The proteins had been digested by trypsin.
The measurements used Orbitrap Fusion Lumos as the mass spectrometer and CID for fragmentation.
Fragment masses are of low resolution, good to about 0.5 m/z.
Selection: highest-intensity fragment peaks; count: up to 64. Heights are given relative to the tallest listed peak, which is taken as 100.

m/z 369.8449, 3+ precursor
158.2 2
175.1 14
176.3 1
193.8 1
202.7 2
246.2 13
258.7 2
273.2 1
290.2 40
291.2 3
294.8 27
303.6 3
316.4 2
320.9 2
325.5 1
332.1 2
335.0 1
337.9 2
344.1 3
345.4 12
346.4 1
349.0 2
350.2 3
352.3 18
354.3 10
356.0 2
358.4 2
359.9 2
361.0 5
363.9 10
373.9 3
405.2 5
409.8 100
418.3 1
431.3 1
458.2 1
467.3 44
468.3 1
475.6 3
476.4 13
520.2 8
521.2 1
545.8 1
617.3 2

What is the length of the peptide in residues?
7 residues long.

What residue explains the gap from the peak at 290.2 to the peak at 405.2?
Here the gap is 115.0, a match for aspartate (D) with its residue mass of 115.0.

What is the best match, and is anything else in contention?
(+229.16)-RSDDDDR (confident, 99%)

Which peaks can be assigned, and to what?
ion	m/z
y1	175.1
y2	290.2
b3++	294.8
b4++	352.3
parent-H2O+++	363.9
y3	405.2
b5++	409.8
b6++	467.3
y4	520.2
y4 iso1	521.2
y5-H2O	617.3

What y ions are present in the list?
y1, y2, y3 and y4.

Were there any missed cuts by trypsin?
Number missed: 1, directly after R1.